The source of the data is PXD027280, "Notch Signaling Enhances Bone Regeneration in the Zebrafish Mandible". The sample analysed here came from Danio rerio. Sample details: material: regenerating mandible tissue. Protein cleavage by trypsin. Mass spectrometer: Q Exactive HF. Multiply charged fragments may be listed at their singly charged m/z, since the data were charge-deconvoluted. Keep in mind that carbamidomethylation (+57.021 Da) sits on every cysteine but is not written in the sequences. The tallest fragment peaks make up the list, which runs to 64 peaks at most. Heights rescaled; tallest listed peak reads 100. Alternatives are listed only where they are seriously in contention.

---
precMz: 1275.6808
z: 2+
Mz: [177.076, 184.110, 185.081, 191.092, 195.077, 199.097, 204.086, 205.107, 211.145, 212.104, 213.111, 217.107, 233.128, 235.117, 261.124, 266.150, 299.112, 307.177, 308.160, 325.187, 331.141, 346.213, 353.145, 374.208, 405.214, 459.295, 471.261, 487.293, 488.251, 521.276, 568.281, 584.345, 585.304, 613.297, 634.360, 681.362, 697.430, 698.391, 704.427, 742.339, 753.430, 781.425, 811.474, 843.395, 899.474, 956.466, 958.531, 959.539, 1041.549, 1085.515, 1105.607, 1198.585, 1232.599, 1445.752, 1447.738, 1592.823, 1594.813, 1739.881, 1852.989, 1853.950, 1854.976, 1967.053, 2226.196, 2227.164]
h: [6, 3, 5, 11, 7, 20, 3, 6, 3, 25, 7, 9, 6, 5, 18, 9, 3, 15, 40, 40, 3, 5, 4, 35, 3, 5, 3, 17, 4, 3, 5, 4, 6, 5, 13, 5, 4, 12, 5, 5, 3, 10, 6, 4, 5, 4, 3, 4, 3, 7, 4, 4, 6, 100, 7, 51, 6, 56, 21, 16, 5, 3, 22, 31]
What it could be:
- NPLPYIIFFPLCLEETLEITK	0.90
Mods: only the fixed ones
Elemental formula: C122H188N24O33S
Calculated mass: 2549.3491 Da
Error: -0.8 ppm
Share of listed intensity explained: 71%
Bond coverage: 8 of 20
Measured neutral mass: 2549.347 Da
Order taken from the database: N1-P2, P4-Y5, P10-E15, T16-K21
Assigned peaks:
* 184.110 = a2+
* 195.077 = b2-NH3+
* 211.145 = internal PL
* 212.104 = b2+
* 233.128 = internal PY-CO
* 261.124 = internal PY
* 307.177 = b3-H2O+
* 308.160 = b3-NH3+
* 325.187 = b3+
* 374.208 = internal LPY
* 405.214 = b4-NH3+
* 471.261 = internal PLPY
* 487.293 = internal LPYI
* 568.281 = b5-NH3+
* 584.345 = internal PLPYI
* 585.304 = b5+
* 634.360 = internal PYIIF
* 681.362 = b6-NH3+
* 697.430 = internal PLPYII
* 698.391 = b6+
* 704.427 = y6+
* 781.425 = internal PYIIFF
* 811.474 = b7+
* 958.531 = b8+
* 1105.607 = b9+
* 1445.752 = y12+
* 1592.823 = y13+
* 1739.881 = y14+
* 1852.989 = y15+
* 2226.196 = y18+